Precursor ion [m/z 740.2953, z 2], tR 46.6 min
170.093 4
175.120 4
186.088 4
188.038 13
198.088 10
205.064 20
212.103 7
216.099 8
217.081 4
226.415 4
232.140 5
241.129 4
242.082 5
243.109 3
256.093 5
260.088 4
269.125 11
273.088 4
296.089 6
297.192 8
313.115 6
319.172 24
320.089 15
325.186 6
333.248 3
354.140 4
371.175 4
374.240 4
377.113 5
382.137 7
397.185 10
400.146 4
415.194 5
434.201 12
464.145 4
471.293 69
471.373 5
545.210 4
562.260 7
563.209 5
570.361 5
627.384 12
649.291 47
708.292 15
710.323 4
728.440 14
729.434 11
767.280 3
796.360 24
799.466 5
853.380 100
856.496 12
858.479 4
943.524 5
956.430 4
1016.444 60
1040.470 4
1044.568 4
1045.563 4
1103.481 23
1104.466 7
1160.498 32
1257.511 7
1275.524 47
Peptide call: GM[Oxidation]DGSYGFSQDSGR
Confidence: near certain
Modifications: oxidation on M2; Precursor error: +1.9 ppm; Matched intensity: 62%; Backbone bonds with an ion: 12 of 13
Assigned peaks: {"175.120": "y1", "232.140": "y2", "319.172": "y3", "434.201": "y4", "562.260": "y5", "649.291": "y6", "796.360": "y7", "853.380": "y8", "1016.444": "y9", "1103.481": "y10", "1160.498": "y11", "1275.524": "y12", "205.064": "b2", "320.089": "b3", "377.113": "b4", "464.145": "b5", "1257.511": "y12-H2O", "256.093": "b3-CH4SO", "313.115": "b4-CH4SO", "400.146": "b5-CH4SO", "563.209": "b6-CH4SO", "708.292": "parent-CH4SO 2+", "198.088": "int SQ-H2O", "216.099": "int SQ", "260.088": "int DGS"}

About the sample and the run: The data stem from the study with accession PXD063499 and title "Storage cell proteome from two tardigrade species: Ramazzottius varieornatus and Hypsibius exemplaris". The study covers Ramazzottius varieornatus and Hypsibius exemplaris. Storage cells from 100 starved adults per replicate isolated in HBSS, filtered (35 µm), processed with iST kit (lysis, trypsin digestion); nanoLC C18 120 min gradient, Orbitrap Exploris 480 with FAIMS (CV -45/-60), DDA HCD. Sample details: material: storage cells; treatment: starved 48 h. The digesting enzyme was trypsin. Note that the data were acquired on Orbitrap Exploris 480 with HCD fragmentation.